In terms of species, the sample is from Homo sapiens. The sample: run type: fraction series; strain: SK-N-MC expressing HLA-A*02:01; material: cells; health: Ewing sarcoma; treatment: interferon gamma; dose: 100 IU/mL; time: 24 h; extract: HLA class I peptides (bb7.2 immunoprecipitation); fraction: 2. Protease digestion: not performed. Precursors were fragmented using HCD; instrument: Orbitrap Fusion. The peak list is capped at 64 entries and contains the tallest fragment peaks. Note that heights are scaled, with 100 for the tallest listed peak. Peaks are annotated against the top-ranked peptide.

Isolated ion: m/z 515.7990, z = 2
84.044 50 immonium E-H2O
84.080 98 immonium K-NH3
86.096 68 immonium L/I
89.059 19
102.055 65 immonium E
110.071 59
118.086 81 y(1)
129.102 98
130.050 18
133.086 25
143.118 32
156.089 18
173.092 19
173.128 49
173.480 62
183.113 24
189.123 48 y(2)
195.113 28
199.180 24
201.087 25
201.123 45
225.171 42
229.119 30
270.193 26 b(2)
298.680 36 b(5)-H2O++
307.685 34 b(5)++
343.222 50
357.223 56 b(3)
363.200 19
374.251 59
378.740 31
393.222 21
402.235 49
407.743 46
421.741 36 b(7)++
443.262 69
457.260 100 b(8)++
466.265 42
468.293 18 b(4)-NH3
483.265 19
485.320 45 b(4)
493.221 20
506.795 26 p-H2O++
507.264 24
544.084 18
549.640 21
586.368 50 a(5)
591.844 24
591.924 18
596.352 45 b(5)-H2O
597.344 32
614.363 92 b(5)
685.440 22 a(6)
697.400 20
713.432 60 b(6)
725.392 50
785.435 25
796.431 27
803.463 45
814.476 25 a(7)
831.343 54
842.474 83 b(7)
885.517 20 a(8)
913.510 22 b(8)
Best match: RLSKEVEAV
Match probability: 99%
Other possibilities: nothing close
Mass error: +1.5 ppm
Backbone bonds with an ion: 7 of 8
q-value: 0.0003
Protein's organism: Homo sapiens
Precursor neutral mass: 1029.583 Da